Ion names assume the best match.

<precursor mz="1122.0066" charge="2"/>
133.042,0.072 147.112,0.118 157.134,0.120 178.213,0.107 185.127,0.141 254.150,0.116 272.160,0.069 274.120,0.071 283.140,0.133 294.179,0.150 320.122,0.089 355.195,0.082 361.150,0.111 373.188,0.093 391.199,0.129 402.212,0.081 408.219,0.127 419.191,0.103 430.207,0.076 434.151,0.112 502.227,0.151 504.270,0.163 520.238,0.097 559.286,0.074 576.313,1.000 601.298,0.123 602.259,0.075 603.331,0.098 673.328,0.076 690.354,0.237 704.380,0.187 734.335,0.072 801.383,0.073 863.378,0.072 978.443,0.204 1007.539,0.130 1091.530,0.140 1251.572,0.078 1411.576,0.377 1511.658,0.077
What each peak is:
m/z 147.112: y1 +K
m/z 294.179: y2 +F
m/z 408.219: y3 +N
m/z 576.313: y5 +PA
m/z 690.354: y6 +N
m/z 978.443: y8 +C(+57.02)Q
m/z 1091.530: y9 +L
m/z 1411.576: y11 +C(+57.02)C(+57.02)
m/z 185.127: b2 +AL
m/z 272.160: b3 +S
m/z 391.199: y3-NH3
m/z 559.286: y5-NH3
m/z 673.328: y6-NH3
m/z 801.383: y7-NH3
m/z 254.150: b3-H2O
m/z 355.195: b4-H2O
m/z 602.259: b6-H2O
m/z 157.134: a2
m/z 274.120: internal C(+57.02)L
m/z 283.140: internal NPA
m/z 361.150: internal SC(+57.02)L
m/z 373.188: internal C(+57.02)LV
m/z 430.207: internal PANF
m/z 434.151: internal C(+57.02)C(+57.02)L
m/z 133.042: imm C(cam)
Top hit: ALSTSC(+57.02)LVC(+57.02)C(+57.02)LC(+57.02)QNPANFK, probability 99%
Calculated mass: 2242.0003 Da; Precursor mass error: -0.7 ppm; Matched intensity: 71%; Backbone bonds with an ion: 10 of 18; Neutral mass: 2241.999 Da; Stretches of unproven order: A1-L2, T4-V8, C12-Q13, P15-A16

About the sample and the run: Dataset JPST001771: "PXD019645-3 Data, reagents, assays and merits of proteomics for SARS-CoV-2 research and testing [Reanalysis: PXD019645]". Sample conditions: material: cells. The proteins underwent trypsin digestion. For these measurements the instrument was Orbitrap Fusion Lumos.